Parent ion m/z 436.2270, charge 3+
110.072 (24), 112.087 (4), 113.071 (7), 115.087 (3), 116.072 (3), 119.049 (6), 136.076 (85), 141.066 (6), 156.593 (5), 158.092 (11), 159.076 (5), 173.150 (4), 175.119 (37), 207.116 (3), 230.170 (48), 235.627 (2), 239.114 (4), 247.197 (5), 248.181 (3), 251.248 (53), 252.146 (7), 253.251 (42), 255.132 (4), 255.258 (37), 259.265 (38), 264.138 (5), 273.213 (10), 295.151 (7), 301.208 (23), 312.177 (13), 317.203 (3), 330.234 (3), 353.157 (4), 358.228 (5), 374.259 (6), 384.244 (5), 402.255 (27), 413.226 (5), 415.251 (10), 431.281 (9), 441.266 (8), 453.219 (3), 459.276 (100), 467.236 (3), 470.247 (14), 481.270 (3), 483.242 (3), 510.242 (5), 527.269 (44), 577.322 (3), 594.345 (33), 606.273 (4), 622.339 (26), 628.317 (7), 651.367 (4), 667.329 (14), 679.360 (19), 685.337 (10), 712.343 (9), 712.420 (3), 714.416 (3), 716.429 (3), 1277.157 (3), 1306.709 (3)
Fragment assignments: y1 at 175.12, y2 at 312.18, y2^2+ at 156.59, y3 at 413.23, y3^2+ at 207.12, y4 at 470.25, y4^2+ at 235.63, y5 at 527.27, y5^2+ at 264.14, y6 at 628.32, y7 at 685.34, y9^2+ at 453.22, b1 at 301.21, b2 at 402.26, b3 at 459.28, b4 at 622.34, b5 at 679.36, y1-17 at 158.09, y2-17 at 295.15, y5-17 at 510.24, y5-18^2+ at 255.13, y7-18 at 667.33, b2-18 at 384.24, b3-18 at 441.27, a1 at 273.21, a2 at 374.26, a3 at 431.28, a4 at 594.35, a5 at 651.37, internal-TG-18 at 141.07, internal-TG at 159.08, internal-TH at 239.11, internal-GGTH at 353.16, imm H at 110.07, imm R-17 at 112.09, imm Y at 136.08, intact tag at 230.17
Candidate: [TMT6plex]-ATGYGTGGTHR
Probability correct: 0.99
PTMs: a TMT 6/10/11-plex tag on the N-terminus
Molecular formula: C52[13C]4H88N17[15N]O18
Calculated mass: 1305.6629 Da
Share of listed intensity explained: 70%
Backbone bonds with an ion: 10 of 10
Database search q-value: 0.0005
Neutral mass: 1305.659 Da

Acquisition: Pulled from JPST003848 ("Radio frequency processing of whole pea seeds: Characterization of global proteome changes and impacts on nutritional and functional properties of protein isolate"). Organism: Lathyrus oleraceus subsp. oleraceus. Experimental condition: material: seed protein isolate. The protease used was trypsin. Which instrument? Q Exactive.